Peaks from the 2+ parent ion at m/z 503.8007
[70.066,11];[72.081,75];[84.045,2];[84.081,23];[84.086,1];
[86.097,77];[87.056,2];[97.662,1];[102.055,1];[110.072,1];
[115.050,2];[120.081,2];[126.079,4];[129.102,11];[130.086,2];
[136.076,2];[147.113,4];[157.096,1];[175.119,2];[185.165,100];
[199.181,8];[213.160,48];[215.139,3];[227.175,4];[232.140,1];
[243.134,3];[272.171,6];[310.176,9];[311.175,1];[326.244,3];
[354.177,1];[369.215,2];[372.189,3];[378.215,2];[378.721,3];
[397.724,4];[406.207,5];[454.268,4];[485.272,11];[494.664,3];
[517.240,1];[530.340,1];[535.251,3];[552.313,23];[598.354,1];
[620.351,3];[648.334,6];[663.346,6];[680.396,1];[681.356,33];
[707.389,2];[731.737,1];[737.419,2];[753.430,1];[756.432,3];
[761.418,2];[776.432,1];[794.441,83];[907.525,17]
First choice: VLLEK[GG]YK, probability 99%
Molecular formula: C47H79N11O13 | Calculated mass: 1005.5859 Da | Explained intensity: 91% | Cleavages seen: 6 of 6 | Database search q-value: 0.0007 | From protein: Signal peptidase complex subunit 2 (Spcs2, Q9CYN2) | Species: Mus musculus | Order taken from the database: none
Assignments: V immonium 72.081 | E-H2O immonium 84.045 | K-NH3 immonium 84.081 | L/I immonium 86.097 | E immonium 102.055 | y1-H2O 129.102 | y1-NH3 130.086 | Y immonium 136.076 | y1 147.113 | a2 185.165 | int(LL-CO) 199.181 | b2 213.160 | int(LE-CO) 215.139 | int(LL) 227.175 | int(LE) 243.134 | y2 310.176 | b3 326.244 | int(EK[GG]-H2O) 354.177 | int(EK[GG]) 372.189 | int(K[GG]Y-CO) 378.215 | y5++ 397.724 | int(K[GG]Y) 406.207 | y6++ 454.268 | int(LEK[GG]) 485.272 | int(EK[GG]Y-H2O) 517.240 | int(EK[GG]Y) 535.251 | y3 552.313 | int(LLEK[GG]) 598.354 | int(LEK[GG]Y) 648.334 | y4-H2O 663.346 | b5-NH3 680.396 | y4 681.356 | y5-H2O 776.432 | y5 794.441 | y6 907.525

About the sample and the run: The sample analysed here came from Mus musculus. Sample conditions: material: macrophages; treatment: vehicle (PBS); extract: K-ε-GG ubiquitin remnant peptide enrichment. The digesting enzyme was trypsin. Instrument: Q Exactive, HCD.